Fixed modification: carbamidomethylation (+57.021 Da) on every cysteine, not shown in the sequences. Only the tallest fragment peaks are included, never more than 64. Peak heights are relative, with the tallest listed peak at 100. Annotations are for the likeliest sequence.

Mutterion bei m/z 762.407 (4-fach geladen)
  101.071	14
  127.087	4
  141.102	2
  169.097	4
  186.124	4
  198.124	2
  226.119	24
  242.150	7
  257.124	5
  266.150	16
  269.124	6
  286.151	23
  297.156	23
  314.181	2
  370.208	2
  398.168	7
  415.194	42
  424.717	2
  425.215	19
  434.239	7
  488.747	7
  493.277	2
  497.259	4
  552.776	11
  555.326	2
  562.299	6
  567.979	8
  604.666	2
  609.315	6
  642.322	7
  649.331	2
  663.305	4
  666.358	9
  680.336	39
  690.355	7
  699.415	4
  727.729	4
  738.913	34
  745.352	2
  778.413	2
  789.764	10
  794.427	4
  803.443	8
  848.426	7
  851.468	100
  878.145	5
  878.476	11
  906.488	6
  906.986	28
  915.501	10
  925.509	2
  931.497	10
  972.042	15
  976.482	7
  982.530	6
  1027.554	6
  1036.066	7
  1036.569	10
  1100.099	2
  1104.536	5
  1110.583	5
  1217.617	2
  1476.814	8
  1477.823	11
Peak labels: y6 at 699.415, y8 +PE at 925.509, y9 +G at 982.530, y10 +Q at 1110.583, y14 at 1476.814, y14++ at 738.913, y16++ +PQ at 851.468, y16+++ at 567.979, y17++ +Q at 915.501, y18++ +L at 972.042, y19++ +Q at 1036.066, y20++ +Q at 1100.099, y22+++ +PA at 789.764, y25+++ +PPA at 878.145, b2 +[Carbamyl]-NK at 286.151, b3 +E at 415.194, b6 +PPA at 680.336, b8 +PA at 848.426, b8++ at 424.717, b9 +Q at 976.482, b9++ at 488.747, b10 +Q at 1104.536, b10++ at 552.776, b11 +L at 1217.617, b11++ at 609.315, y15-NH3++ at 794.427, y17-H2O++ at 906.488, y17-NH3++ at 906.986, y19-NH3++ at 1027.554, b2-NH3 at 269.124, b3-NH3 at 398.168, b6-NH3 at 663.305, int PA-CO at 141.102, int PA at 169.097, int QP-CO at 198.124, int QP at 226.119, int QL at 242.150, int QQ at 257.124, int PPA at 266.150, int PAQ at 297.156, int QQL at 370.208, int PAQQ at 425.215, int PPAPA at 434.239, int PQPVA at 493.277, int PPAPAQ at 562.299, int PAQQLQ at 666.358, immonium Q at 101.071, y25+++ 13C at 878.476, y19++ 13C at 1036.569, y14 13C at 1477.823
Proposed sequence: [Carbamyl]-NKEPPAPAQQLQPQPVAVQGPEPARVEK
P(correct): 90%
Mods: carbamylation on the N-terminus
Formula: C133H216N40O42
Monoisotopic mass: 3045.5996 Da
Protein: Putative divalent cation/proton antiporter TMEM165 (TMEM165, Q9HC07)
Residues: 43-70
Order not fixed by the main ion series: N1-K2, P4-A6, P7-A8, P13-Q14, P15-V18, P21-E22, P23-K28

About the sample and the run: Organism of origin: Homo sapiens. Recorded for this sample: material: cells; strain: 143B.TK- and its rho0 derivative (mixed); method: SILAC labelling, Q Exactive; silac mix: rho0 cells versus parental 143B.TK- cells. The digesting enzyme was trypsin. MS/MS fragmentation: HCD.